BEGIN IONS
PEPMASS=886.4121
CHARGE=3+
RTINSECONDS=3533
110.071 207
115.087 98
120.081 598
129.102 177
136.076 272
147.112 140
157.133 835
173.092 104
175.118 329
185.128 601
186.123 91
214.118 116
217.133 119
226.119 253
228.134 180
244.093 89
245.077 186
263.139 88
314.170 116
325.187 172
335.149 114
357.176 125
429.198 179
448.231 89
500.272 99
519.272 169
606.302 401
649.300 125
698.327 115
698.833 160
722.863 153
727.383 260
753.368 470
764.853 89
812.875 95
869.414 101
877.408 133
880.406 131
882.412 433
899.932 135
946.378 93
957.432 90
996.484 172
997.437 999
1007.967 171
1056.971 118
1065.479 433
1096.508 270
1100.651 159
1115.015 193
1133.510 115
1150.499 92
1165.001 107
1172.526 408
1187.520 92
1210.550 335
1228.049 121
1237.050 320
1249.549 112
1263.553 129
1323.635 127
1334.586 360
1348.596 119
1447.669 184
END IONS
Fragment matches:
* 175.12 = y1
* 335.15 = y2
* 448.23 = y3
* 519.27 = y4
* 606.30 = y5
* 753.37 = y6
* 882.41 = y7
* 997.44 = y8
* 1096.51 = y9
* 1210.55 = y10
* 1323.64 = y11
* 899.93 = y15++
* 1007.97 = y17++
* 1065.48 = y18++
* 1115.02 = y19++
* 1172.53 = y20++
* 1237.05 = y21++
* 185.13 = b2
* 314.17 = b3
* 429.20 = b4
* 1187.52 = b11
* 1334.59 = b12
* 1447.67 = b13
* 812.88 = y14-H2O++
* 1056.97 = y18-NH3++
* 1228.05 = y21-H2O++
* 157.13 = a2
* 880.41 = precursor-H2O+++
* 186.12 = internal NV-CO
* 214.12 = internal NV
* 228.13 = internal IN
* 245.08 = internal ED
* 120.08 = imm. F
Plausible peptides:
1. ALEDVDTDRDGFINVDEFSALC(cam)R	almost certain
Modified residues: carbamidomethylation on C22
Molecular formula: C112H173N31O42S
Monoisotopic mass: 2656.2075 Da
Explained intensity: 69%
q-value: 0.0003
Source protein: (rape) hypothetical protein (DARMORV10_C08P18480.1, A0A816U473)
Residues: 63-85
Taxon: Brassica napus
Observed mass: 2656.214 Da
Order not fixed by the main ion series: A1-L2, T7-D8, R9-G11

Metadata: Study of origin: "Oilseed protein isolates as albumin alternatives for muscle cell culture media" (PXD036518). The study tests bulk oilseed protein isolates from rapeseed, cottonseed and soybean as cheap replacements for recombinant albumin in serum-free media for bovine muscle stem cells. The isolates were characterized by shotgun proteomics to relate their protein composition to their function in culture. Conditions of this sample: organism: Brassica napus; material: rapeseed protein isolate; extract: alkaline extraction, acid precipitation, soluble at pH 7.2, ultrafiltration 3 kDa. The digestion used trypsin. Which instrument and fragmentation? Orbitrap Exploris 480 and HCD.